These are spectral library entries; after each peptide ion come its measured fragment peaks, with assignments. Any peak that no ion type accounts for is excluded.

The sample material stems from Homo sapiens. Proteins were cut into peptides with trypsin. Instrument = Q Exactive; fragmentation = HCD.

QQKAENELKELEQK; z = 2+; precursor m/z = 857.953
- 239.113 : 85 = b2-H2O
- 240.098 : 64 = b2-NH3
- 244.093 : 15 = internal EN
- 257.124 : 21 = b2
- 257.161 : 54 = y2-H2O
- 258.145 : 100 = y2-NH3
- 275.171 : 49 = y2
- 367.211 : 16 = b3-H2O
- 386.202 : 56 = y3-H2O
- 439.232 : 54 = b4-NH3
- 517.301 : 48 = y4
- 628.333 : 15 = y5-H2O
- 646.341 : 60 = y5
- 774.440 : 23 = y6
- 849.448 : 21 = precursor-NH3^2
- 887.524 : 17 = y7
- 1130.601 : 19 = y9
- 1259.635 : 24 = y10
- 1294.653 : 15 = b11-NH3
- 1330.684 : 49 = y11
- 1423.723 : 35 = b12-NH3
- 1458.805 : 15 = y12
Chance of being right: 99%